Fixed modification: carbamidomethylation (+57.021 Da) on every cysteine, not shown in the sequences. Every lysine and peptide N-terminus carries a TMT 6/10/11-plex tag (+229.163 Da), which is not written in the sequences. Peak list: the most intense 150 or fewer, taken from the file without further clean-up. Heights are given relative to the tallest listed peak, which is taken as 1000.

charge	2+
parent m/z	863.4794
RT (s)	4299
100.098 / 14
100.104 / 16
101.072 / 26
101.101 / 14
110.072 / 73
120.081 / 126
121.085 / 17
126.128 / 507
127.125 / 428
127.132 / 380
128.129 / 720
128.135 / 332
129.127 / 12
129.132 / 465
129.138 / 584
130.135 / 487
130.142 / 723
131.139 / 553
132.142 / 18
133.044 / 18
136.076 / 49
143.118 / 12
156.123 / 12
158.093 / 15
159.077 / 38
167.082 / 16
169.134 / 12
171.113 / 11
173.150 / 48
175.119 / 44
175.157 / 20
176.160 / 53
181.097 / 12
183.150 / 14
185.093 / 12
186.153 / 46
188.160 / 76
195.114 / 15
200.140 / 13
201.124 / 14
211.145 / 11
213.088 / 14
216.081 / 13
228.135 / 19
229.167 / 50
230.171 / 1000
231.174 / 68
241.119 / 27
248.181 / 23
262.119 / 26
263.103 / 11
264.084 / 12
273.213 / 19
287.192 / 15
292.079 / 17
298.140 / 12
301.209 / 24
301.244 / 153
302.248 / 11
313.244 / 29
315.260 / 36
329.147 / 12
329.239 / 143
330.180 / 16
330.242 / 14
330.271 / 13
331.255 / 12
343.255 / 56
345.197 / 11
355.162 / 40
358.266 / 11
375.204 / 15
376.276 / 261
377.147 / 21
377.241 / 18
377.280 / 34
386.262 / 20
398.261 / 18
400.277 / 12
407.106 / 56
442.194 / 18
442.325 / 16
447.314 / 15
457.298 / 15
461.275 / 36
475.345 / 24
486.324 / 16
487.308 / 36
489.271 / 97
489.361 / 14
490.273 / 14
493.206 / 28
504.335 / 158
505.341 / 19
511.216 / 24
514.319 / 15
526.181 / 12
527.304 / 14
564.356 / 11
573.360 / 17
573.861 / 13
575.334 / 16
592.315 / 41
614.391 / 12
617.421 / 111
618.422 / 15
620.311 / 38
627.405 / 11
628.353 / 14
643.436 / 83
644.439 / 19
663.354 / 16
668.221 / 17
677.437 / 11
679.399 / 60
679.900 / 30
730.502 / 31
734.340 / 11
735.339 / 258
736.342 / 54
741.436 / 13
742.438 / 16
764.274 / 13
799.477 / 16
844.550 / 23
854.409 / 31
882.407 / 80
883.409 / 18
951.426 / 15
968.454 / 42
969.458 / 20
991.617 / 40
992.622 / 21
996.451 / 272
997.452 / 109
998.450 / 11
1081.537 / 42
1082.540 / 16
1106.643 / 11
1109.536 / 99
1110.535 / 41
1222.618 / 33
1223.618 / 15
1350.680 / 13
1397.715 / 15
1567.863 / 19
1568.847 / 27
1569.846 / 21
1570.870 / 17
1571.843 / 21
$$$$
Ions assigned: immonium Q = 101.072; immonium F = 120.081; immonium F iso1 = 121.085; reporter = 126.128; reporter = 127.125; reporter = 127.132; reporter = 128.129; reporter = 128.135; reporter = 129.127; reporter = 129.132; reporter = 129.138; reporter = 130.135; reporter = 130.142; reporter = 131.139; reporter iso1 = 132.142; immonium C(cam) = 133.044; int. NI-CO = 200.140; int. NI = 228.135; whole tag = 230.171; whole tag iso1 = 231.174; int. FN = 262.119; int. DF = 263.103; int. CM-CO = 264.084; int. CM = 292.079; a1 = 301.244; a1 iso1 = 302.248; b1 = 329.239; b1 iso1 = 330.242; y1-H2O = 358.266; int. FNI = 375.204; y1 = 376.276; int. DFN = 377.147; y1 iso1 = 377.280; int. CMD = 407.106; a2 = 461.275; y2-H2O = 486.324; y2-NH3 = 487.308; b2 = 489.271; b2 iso1 = 490.273; y2 = 504.335; y2 iso1 = 505.341; a3 = 592.315; y3 = 617.421; y3 iso1 = 618.422; b3 = 620.311; y4 = 730.502; b4 = 735.339; b4 iso1 = 736.342; y5 = 844.550; a5 = 854.409; b5 = 882.407; b5 iso1 = 883.409; a6 = 968.454; a6 iso1 = 969.458; y6 = 991.617; y6 iso1 = 992.622; b6 = 996.451; b6 iso1 = 997.452; b6 iso2 = 998.450; a7 = 1081.537; a7 iso1 = 1082.540; y7 = 1106.643; b7 = 1109.536; b7 iso1 = 1110.535; b8 = 1222.618; b8 iso1 = 1223.618; b9 = 1350.680; y9 = 1397.715
Possible sequences:
* VCMDFNIIQK (secure, 99%)
Modified residues: only the fixed ones
Formula: C71[13C]8H130N16[15N]2O20S2
Calculated monoisotopic mass: 1724.9359 Da
Error: +4.8 ppm
Backbone bonds with an ion: 9 of 9
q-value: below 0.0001
Precursor neutral mass: 1724.944 Da
Residues whose order the peaks leave open: none

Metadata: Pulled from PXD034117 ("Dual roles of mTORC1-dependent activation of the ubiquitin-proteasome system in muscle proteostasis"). Sample from Mus musculus. Experimental condition: material: skeletal muscle. Digestion protease: trypsin. MS/MS acquired on Q Exactive HF.